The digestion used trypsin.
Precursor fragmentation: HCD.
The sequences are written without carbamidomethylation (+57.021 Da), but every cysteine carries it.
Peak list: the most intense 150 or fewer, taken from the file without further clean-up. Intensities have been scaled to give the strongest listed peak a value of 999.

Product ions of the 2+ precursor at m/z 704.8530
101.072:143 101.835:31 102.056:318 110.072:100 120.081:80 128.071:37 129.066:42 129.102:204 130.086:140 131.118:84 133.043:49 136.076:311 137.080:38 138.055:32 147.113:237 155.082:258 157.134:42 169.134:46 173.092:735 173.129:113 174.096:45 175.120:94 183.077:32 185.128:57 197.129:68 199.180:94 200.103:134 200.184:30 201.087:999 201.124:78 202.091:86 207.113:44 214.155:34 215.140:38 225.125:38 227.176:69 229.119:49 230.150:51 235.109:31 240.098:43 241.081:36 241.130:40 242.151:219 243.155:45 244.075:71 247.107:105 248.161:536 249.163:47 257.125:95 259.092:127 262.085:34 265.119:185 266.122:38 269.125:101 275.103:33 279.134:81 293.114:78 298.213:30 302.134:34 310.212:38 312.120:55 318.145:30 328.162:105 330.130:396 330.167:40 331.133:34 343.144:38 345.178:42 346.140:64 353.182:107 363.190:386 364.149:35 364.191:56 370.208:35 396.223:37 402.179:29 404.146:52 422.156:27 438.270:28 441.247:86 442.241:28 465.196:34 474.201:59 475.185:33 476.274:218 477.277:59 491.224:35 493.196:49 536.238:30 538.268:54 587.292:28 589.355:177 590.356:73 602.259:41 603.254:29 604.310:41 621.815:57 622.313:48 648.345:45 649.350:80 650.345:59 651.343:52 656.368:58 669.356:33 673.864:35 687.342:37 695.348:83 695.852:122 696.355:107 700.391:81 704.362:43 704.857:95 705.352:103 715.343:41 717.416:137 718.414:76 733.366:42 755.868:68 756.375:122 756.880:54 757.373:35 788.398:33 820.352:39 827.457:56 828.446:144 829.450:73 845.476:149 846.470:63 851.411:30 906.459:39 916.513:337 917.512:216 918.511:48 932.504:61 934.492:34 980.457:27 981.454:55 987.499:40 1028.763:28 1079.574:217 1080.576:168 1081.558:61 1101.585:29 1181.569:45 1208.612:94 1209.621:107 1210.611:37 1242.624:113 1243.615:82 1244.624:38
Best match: AEEYAQQLIDTK [99%]
Formula: C61H97N15O23
Calculated mass: 1407.6882 Da
Error: +2.3 ppm
Explained intensity: 70%
Bond coverage: 10 of 11
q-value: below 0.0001
Annotation:
- 101.072: Imm-Q
- 102.056: Imm-E
- 129.102: y1-H2O
- 130.086: y1-NH3
- 136.076: Imm-Y
- 137.080: Imm-Y M+1
- 147.113: y1
- 173.092: a2
- 174.096: a2 M+1
- 183.077: b2-H2O
- 199.180: int(LI-CO)
- 200.103: int(AQ)
- 200.184: int(LI-CO) M+1
- 201.087: b2
- 201.124: int(ID-CO)
- 202.091: b2 M+1
- 207.113: int(YA-CO)
- 214.155: int(QL-CO)
- 227.176: int(LI)
- 229.119: int(ID)
- 230.150: y2-H2O
- 235.109: int(YA)
- 241.081: int(EE-H2O)
- 242.151: int(QL)
- 243.155: int(QL) M+1
- 248.161: y2
- 249.163: y2 M+1
- 257.125: int(QQ)
- 259.092: int(EE)
- 265.119: int(EY-CO)
- 266.122: int(EY-CO) M+1
- 275.103: int(EY-H2O)
- 293.114: int(EY)
- 302.134: a3
- 312.120: b3-H2O
- 328.162: int(AQQ)
- 330.130: b3
- 330.167: int(IDT)
- 331.133: b3 M+1
- 345.178: y3-H2O
- 346.140: int(EYA-H2O)
- 363.190: y3
- 364.149: int(EYA)
- 364.191: y3 M+1
- 370.208: int(QQL)
- 404.146: int(EEY-H2O)
- 422.156: int(EEY)
- 441.247: int(AQQL)
- 465.196: a4
- 475.185: b4-H2O
- 476.274: y4
- 477.277: y4 M+1
- 491.224: int(YAQQ)
- 493.196: b4
- 589.355: y5
- 590.356: y5 M+1
- 695.852: precursor-H2O(2+)
- 696.355: precursor-H2O(2+) M+1
- 700.391: y6-NH3
- 704.857: precursor(2+)
- 717.416: y6
- 718.414: y6 M+1
- 820.352: b7
- 827.457: y7-H2O
- 828.446: y7-NH3
- 829.450: y7-NH3 M+1
- 845.476: y7
- 916.513: y8
- 917.512: y8 M+1
- 918.511: y8 M+2
- 1079.574: y9
- 1080.576: y9 M+1
- 1208.612: y10
- 1209.621: y10 M+1